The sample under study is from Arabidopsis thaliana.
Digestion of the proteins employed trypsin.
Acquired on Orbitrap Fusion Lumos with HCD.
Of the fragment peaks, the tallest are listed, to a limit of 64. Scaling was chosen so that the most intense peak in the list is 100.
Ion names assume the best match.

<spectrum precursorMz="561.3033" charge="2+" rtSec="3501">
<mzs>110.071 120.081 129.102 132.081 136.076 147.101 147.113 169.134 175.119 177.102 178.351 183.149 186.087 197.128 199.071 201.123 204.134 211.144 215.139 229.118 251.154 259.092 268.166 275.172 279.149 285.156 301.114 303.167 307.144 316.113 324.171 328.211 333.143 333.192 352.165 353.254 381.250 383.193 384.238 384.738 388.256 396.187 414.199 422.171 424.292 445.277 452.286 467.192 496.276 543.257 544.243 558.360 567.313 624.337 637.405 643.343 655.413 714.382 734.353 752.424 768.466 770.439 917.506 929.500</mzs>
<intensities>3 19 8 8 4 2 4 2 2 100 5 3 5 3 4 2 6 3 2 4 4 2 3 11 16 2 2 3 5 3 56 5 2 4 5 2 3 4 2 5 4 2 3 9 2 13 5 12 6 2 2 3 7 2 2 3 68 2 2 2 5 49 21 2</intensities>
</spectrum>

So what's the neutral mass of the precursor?
Neutral mass = 2 × (m/z − 1.00728) = 1120.592 Da.

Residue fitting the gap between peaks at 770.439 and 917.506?
Taking the difference yields 147.067, in agreement with phenylalanine (F), residue mass 147.068.

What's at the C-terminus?
Lysine, written K.

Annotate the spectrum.
147.113 y1, 204.134 y2, 275.172 y3, 388.256 y4, 445.277 y5, 558.360 y6, 655.413 y7, 328.211 y7^2+, 770.439 y8, 917.506 y9, 352.165 b2, 467.192 b3, 734.353 b6, 129.102 y1-18, 752.424 y8-18, 177.102 a1, 324.171 a2, 183.149 PL-28 internal, 211.144 PL internal, 268.166 PLG internal, 381.250 PLGL internal, 383.193 DPLG internal, 452.286 PLGLA internal, 120.081 imm. F

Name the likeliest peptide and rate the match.
[Carbamidomethyl]-FFDPLGLAGK, 85%

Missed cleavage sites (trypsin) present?
The peptide contains none.

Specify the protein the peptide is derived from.
Chlorophyll a-b binding protein, chloroplastic (AN1_LOCUS1714, A0A654EA44), residues 199 to 208; the same sequence is also encoded elsewhere (other genes: 3).

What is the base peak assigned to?
m/z 177.102, ion a1, the first residue (F), charge 1+, minus CO.

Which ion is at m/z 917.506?
m/z 917.506: y9, the last 9 residues (FDPLGLAGK), charge 1+.